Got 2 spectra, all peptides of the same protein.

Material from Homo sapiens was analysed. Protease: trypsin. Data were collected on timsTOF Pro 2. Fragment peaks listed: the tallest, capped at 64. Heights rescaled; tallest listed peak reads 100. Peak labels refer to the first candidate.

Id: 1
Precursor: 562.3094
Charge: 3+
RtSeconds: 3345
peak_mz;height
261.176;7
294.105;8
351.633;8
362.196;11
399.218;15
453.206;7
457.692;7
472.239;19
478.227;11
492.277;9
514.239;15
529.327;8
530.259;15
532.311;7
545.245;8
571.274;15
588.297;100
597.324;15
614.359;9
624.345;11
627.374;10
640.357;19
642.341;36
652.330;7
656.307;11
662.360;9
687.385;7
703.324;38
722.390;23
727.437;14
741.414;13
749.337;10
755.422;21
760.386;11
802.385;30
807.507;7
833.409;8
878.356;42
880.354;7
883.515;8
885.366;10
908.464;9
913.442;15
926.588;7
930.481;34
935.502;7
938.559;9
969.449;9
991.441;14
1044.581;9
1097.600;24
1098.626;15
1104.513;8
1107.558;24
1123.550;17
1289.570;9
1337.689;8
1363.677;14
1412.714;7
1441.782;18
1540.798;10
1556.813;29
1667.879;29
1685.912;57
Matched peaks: 362.196 is y3 +TNK | 588.297 is y5 +PE | 703.324 is y6 +D | 802.385 is y7 +V | 930.481 is y8 +K | 1441.782 is y13 | 1556.813 is y14 +D | 472.239 is b4 | 642.341 is b6 +GL | 755.422 is b7 +I | 883.515 is b8 +K | 1097.600 is b10 +VD | 662.360 is b12²⁺ +PE | 571.274 is y5-NH3 | 913.442 is y8-NH3 | 624.345 is b6-H2O | 399.218 is LDGL internal
Match: KDLDGLIKVDPETNK - 0.99

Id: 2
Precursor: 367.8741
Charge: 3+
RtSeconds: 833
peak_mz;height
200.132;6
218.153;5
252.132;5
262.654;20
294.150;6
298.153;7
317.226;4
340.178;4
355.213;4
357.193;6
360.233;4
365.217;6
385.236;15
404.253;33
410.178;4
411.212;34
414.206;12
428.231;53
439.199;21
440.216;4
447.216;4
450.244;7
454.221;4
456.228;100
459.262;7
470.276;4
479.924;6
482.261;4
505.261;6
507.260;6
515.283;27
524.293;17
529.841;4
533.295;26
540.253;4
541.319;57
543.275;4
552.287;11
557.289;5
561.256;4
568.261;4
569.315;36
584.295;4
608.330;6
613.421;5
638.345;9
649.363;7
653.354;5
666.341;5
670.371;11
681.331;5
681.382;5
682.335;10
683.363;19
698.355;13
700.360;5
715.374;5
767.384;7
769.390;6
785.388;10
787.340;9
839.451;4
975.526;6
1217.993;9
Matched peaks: 218.153 is y2 +AK | 404.253 is y4 +SV | 533.295 is y5 +E | 456.228 is b4 | 569.315 is b5 +L | 698.355 is b6 +E | 785.388 is b7 +S | 515.283 is y5-H2O | 439.199 is b4-NH3 | 552.287 is b5-NH3 | 681.331 is b6-NH3 | 767.384 is b7-H2O | 541.319 is a5
Match: GRQNLESVAK - 0.99

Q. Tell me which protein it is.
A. Sciellin (SCEL, O95171).

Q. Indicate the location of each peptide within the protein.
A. GRQNLESVAK (326-335), KDLDGLIKVDPETNK (368-382).

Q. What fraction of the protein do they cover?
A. Sequence coverage: 25/688 residues, 4%.